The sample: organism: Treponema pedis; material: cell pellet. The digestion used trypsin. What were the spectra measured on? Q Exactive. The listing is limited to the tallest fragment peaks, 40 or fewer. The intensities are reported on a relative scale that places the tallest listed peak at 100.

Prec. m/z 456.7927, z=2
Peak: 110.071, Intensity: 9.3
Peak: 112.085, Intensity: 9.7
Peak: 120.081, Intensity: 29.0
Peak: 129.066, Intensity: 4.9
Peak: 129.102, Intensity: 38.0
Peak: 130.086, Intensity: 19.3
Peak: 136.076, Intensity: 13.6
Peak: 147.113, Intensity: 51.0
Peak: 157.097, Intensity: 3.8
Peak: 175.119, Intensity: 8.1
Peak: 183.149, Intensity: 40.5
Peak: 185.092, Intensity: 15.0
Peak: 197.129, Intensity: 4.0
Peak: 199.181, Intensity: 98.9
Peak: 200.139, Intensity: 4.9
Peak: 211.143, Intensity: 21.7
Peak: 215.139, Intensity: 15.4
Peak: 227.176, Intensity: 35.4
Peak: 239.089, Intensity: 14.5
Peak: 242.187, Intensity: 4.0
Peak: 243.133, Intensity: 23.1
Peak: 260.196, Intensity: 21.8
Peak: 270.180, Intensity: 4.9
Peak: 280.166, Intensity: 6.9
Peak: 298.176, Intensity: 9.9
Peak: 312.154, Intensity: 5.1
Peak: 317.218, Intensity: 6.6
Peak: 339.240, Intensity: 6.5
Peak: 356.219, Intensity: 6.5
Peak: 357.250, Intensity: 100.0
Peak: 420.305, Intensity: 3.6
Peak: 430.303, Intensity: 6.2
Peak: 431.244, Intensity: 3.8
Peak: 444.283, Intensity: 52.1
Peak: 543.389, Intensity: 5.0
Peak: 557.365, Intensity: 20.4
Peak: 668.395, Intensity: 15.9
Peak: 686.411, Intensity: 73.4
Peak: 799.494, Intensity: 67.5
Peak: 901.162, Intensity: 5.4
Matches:
1) ILEISPIK, 0.99
Modifications: none; Calculated monoisotopic mass: 911.5692 Da; Precursor mass error: +1.8 ppm; Backbone bonds with an ion: 7 of 7; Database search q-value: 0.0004; Protein match: Flagellar assembly protein FliH (fliH, S6A8X3); Neutral mass: 911.571 Da; Stretches of unproven order: none
Ion assignments: 129.10 [y1-H2O], 130.09 [y1-NH3], 147.11 [y1], 157.10 [int. SP-CO], 183.15 [int. PI-CO], 185.09 [int. SP], 199.18 [a2], 211.14 [int. PI], 215.14 [int. LE-CO], 227.18 [b2], 242.19 [y2-H2O], 243.13 [int. LE], 260.20 [y2], 270.18 [y5-H2O 2+], 280.17 [int. ISP-H2O], 298.18 [int. ISP], 339.24 [y3-H2O], 356.22 [b3], 357.25 [y3], 444.28 [y4], 557.37 [y5], 668.40 [y6-H2O], 686.41 [y6], 799.49 [y7]